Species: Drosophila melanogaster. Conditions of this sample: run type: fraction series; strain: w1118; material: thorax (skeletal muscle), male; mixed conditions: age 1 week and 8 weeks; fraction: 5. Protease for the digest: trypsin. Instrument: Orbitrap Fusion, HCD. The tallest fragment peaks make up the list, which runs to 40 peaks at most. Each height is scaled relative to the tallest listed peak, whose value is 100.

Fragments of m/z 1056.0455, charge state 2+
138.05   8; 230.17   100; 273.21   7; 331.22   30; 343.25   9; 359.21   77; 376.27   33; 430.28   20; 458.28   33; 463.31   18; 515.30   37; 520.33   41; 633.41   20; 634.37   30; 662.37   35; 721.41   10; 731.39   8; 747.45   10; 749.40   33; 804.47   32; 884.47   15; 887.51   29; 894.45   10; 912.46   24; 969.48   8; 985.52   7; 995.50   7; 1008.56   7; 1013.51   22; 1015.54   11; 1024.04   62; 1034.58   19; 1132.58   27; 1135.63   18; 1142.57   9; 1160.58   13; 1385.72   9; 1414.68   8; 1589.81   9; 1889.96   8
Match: [+229.1629]-EVGFSYTFM[+15.9949]GNLGSK[+229.1629]
Posterior probability: 99%
Mods: a TMT 6/10/11-plex tag on the N-terminus, oxidation on M9 and a TMT 6/10/11-plex tag on K15 | Chemical formula: C90[13C]8H149N19[15N]2O28S | Precursor error: -2.2 ppm | Bonds covered: 14 of 14 | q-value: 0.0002 | Source protein: Apolipophorins (apolpp, Q9V496) | Residues: 2014-2028 | Precursor neutral mass: 2110.076 Da
Fragment assignments:
| m/z | ion |
|---|---|
| 376.27 | y1+ |
| 463.31 | y2+ |
| 520.33 | y3+ |
| 633.41 | y4+ |
| 747.45 | y5+ |
| 804.47 | y6+ |
| 359.21 | b1+ |
| 458.28 | b2+ |
| 515.30 | b3+ |
| 662.37 | b4+ |
| 749.40 | b5+ |
| 912.46 | b6+ |
| 1013.51 | b7+ |
| 1160.58 | b8+ |
| 887.51 | y7-CH4SO+ |
| 1034.58 | y8-CH4SO+ |
| 1135.63 | y9-CH4SO+ |
| 1385.72 | y11-CH4SO+ |
| 1589.81 | y13-CH4SO+ |
| 731.39 | b5-H2O+ |
| 894.45 | b6-H2O+ |
| 995.50 | b7-H2O+ |
| 1142.57 | b8-H2O+ |
| 1414.68 | b11-CH4SO+ |
| 331.22 | a1+ |
| 430.28 | a2+ |
| 634.37 | a4+ |
| 721.41 | a5+ |
| 884.47 | a6+ |
| 985.52 | a7+ |
| 1132.58 | a8+ |
| 1024.04 | precursor-CH4SO++ |
| 230.17 | intact tag |